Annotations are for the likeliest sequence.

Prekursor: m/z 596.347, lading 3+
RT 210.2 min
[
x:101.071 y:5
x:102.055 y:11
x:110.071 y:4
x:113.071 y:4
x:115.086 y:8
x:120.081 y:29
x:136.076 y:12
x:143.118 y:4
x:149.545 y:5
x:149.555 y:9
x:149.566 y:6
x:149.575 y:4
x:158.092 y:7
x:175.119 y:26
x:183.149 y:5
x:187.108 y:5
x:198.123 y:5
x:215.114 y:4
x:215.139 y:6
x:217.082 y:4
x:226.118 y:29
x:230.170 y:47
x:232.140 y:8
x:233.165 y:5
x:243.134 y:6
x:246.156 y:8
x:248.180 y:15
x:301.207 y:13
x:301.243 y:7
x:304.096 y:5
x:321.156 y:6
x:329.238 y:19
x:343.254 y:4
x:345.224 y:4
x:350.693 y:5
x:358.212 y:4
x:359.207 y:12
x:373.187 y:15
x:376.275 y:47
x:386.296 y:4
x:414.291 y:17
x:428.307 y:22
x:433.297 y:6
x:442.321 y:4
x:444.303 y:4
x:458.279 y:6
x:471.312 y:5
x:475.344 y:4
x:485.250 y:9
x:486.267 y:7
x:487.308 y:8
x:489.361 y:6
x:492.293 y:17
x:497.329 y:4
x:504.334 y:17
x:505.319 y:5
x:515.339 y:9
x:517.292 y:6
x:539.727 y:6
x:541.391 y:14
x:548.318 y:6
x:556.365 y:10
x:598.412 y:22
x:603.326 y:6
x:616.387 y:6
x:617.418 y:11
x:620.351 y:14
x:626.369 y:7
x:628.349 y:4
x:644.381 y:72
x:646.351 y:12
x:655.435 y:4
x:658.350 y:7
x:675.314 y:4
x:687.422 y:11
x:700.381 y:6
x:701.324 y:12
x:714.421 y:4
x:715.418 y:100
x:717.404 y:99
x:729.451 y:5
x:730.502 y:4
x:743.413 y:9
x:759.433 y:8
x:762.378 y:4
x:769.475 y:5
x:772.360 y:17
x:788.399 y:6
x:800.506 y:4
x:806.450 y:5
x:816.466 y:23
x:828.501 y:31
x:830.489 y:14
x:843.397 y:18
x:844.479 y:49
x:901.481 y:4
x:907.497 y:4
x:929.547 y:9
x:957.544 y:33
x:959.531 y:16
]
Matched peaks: y1 +R at 175.12, y2 +G at 232.14, y3 +I at 345.22, y4 +F at 492.29, y5 +Q at 620.35, y6 +P at 717.40, y6++ at 359.21, y7 +I at 830.49, y8 +E at 959.53, b1 +[TMT6plex]-A at 301.21, b2 +I at 414.29, b3 +T at 515.34, b4 +E at 644.38, b5 +A at 715.42, b6 +I at 828.50, b7 +E at 957.54, y1-NH3 at 158.09, y2-NH3 at 215.11, y5-NH3 at 603.33, y6-NH3 at 700.38, y6-NH3++ at 350.69, b3-H2O at 497.33, b4-H2O at 626.37, a2 at 386.30, a4 at 616.39, a5 at 687.42, a6 at 800.51, a7 at 929.55, int. PQ-CO at 198.12, int. IT at 215.14, int. PQ at 226.12, int. IE at 243.13, int. PQF at 373.19, immonium Q at 101.07, immonium E at 102.06, immonium F at 120.08, cleaved tag at 230.17
Match: [TMT6plex]-AITEAIEIPQFIGR
Confidence in the match: 0.99
Modified residues: a TMT 6/10/11-plex tag on the N-terminus; Calculated mass: 1786.0192 Da; Bonds covered: 13 of 13; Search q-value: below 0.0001; Stretches of unproven order: none

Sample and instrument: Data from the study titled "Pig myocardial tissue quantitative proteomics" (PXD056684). The sample derives from Sus scrofa domesticus. Sample conditions: strain: Large White; material: myocardial tissue. The peptides result from digestion with trypsin. Acquired on Orbitrap Fusion with HCD.